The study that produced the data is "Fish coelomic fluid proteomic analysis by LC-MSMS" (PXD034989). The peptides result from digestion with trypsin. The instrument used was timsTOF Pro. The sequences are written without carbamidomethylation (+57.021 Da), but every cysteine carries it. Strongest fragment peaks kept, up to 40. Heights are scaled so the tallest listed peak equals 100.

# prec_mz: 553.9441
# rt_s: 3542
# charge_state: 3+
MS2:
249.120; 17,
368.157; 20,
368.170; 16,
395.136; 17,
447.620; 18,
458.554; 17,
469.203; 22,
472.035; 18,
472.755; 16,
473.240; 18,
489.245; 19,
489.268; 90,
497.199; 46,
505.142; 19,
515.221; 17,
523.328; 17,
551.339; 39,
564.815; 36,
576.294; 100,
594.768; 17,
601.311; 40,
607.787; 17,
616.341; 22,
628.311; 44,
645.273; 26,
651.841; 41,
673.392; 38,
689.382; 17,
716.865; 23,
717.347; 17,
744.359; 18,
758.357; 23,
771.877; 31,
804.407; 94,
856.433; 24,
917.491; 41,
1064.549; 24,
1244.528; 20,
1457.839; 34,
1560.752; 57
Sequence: VEETHFIDLSGDIGK (99%)
Molecular formula: C73H114N18O26
Precursor error: -2.8 ppm
Intensity explained: 52%
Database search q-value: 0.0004
From protein: Complement C4B (Chido/Rodgers blood group) (c4b, A0A674E8Q3)
Precursor neutral mass: 1658.810 Da
Peaks accounted for: y(6) = 576.294, y(8) = 804.407, y(5) = 489.268, y(14) = 1560.752, int(EETH) = 497.199, y(12)(2+) = 651.841, y(9) = 917.491, y(11)(2+) = 601.311, y(14)-18(2+) = 771.877, y(10) = 1064.549, b(7) = 856.433, int(ETH) = 368.157, int(ETHF) = 515.221, y(7) = 689.382